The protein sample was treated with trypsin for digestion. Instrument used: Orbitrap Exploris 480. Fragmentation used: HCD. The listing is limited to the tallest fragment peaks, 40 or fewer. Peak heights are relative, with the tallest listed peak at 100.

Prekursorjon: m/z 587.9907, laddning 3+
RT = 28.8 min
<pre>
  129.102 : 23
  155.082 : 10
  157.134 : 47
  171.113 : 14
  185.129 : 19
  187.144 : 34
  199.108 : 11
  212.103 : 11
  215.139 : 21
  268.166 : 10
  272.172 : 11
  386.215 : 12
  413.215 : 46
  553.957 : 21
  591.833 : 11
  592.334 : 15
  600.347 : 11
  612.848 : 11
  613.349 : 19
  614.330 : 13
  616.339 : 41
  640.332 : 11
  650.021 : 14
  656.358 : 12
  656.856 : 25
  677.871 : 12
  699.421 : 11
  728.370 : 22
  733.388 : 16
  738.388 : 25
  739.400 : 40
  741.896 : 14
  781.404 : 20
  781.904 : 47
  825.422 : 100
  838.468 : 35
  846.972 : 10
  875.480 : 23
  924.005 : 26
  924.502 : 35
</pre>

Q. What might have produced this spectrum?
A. ADKPLDVVVPNLDNPR
Confidence in the match: 99%
Other contenders: none close

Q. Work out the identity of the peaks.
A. y2 (272.172); y3 (386.215); y7^2 (413.215); y5 (614.330); b6 (640.332); y6 (728.370); b7 (739.400); y7 (825.422); b8 (838.468)

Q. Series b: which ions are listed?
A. b6, b7 and b8.

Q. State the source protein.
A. Hyalurononglucosaminidase (Amuc_0052, B2ULA9), residues 869 to 884.

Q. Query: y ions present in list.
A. y2, y3, y5, y6 and y7.

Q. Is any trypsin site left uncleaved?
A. No missed sites.